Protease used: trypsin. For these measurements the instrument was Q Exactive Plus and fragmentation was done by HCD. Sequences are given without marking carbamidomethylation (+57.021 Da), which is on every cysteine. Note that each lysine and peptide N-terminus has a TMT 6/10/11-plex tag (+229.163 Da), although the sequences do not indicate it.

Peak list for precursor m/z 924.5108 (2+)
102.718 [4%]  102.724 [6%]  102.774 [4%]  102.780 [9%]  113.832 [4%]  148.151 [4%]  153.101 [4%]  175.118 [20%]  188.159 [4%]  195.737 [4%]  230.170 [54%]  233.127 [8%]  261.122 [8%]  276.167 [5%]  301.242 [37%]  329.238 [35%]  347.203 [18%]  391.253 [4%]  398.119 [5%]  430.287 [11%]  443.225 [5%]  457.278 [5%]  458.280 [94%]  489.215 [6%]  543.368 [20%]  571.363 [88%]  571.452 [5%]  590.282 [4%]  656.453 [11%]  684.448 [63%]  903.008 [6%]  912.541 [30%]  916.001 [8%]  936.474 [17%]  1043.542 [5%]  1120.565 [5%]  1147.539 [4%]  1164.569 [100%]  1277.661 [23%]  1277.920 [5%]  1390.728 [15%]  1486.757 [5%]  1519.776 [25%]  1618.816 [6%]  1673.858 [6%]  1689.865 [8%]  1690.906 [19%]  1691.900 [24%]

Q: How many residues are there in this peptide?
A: Peptide length = 14 residues.

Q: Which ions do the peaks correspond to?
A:
y1 +R	175.118
y2 +T	276.167
y3 +A	347.203
y8	936.474
y10 +PM	1164.569
y11 +I	1277.661
y12 +I	1390.728
y13 +E	1519.776
b1 +V	329.238
b2 +E	458.280
b3 +I	571.363
b4 +I	684.448
b6 +PM	912.541
y10-NH3	1147.539
a1	301.242
a2	430.287
a3	543.368
a4	656.453
precursor-NH3^2+	916.001
int PY-CO	233.127
int PY	261.122
int PMPY	489.215
int PYVTE	590.282
cleaved tag	230.170

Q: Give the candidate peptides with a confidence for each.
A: VEIIPMPYVTEATR (very strong)

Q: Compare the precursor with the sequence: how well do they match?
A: The mass error is +0.3 ppm, as the calculated m/z is 924.5106.

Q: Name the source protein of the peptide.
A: Hexosyltransferase (CHPF2, A0A1L1RW56), residues 478 to 491.